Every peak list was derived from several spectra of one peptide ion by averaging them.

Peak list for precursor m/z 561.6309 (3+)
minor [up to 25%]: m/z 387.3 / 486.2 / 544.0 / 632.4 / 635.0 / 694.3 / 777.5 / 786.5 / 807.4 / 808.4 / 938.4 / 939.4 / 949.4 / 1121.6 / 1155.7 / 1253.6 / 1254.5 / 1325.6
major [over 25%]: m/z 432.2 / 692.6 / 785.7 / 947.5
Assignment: LDADIAHALMSIN[+0.9840]AVK 99%
Formula: C73H123N19O24S
Calculated mass: 1681.8709 Da
Protein: Chorismate synthase (aroC, P12008)
Location: 226-241
Order taken from the database: D2-A3, A6-H7, L9-M10, S11-I12, N13-K16
Explained peaks: y15^2 = 785.7 | y4 = 432.2 | y9 = 947.5 | y13^2 = 692.6 | y6 = 632.4 | y12^2 = 635.0 | b8 = 807.4 | y11 = 1155.7 | b8 M+1 = 808.4 | a4 = 387.3

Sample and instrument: The sample material stems from Escherichia coli. Method used for fragmentation: HCD. Fragment m/z values are accurate only to about 0.5.